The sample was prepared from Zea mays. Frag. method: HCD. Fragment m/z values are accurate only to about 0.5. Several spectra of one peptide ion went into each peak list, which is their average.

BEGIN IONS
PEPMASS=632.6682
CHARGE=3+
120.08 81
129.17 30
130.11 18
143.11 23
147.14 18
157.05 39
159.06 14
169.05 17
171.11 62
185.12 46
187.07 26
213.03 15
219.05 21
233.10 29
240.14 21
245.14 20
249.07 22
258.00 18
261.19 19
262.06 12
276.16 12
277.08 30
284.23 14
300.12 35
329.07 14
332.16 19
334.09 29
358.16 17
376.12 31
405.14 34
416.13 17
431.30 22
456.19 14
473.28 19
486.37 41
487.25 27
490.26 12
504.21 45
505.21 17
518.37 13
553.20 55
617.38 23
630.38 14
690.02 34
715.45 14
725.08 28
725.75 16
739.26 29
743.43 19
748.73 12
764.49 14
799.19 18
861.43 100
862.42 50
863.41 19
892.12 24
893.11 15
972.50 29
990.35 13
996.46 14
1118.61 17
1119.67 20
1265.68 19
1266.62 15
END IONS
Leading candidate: LGEFALFEQPFIKNDK (0.99)
Formula: C90H134N20O25; Bonds covered: 14 of 15; Residues whose order the peaks leave open: E8-Q9
What each peak is: y7+ (861.43), Imm-F (120.08), b2+ (171.11), y7+ M+1 (862.42), y4+ (504.21), b3+ (300.12), y11++ (690.02), y3+ (376.12), y8-NH3+ (972.50), y15++ (892.12), a2+ (143.11), y5+ (617.38), y7++ (431.30), y10+ (1265.68), y1+ (147.14), y13++ (799.19), y9+ (1118.61), y4+ M+1 (505.21), y3-H2O+ (358.16), y12++ (725.75), y10+ M+1 (1266.62), y6+ (764.49), b9++ (518.37), a5+ (490.26), y2+ (262.06)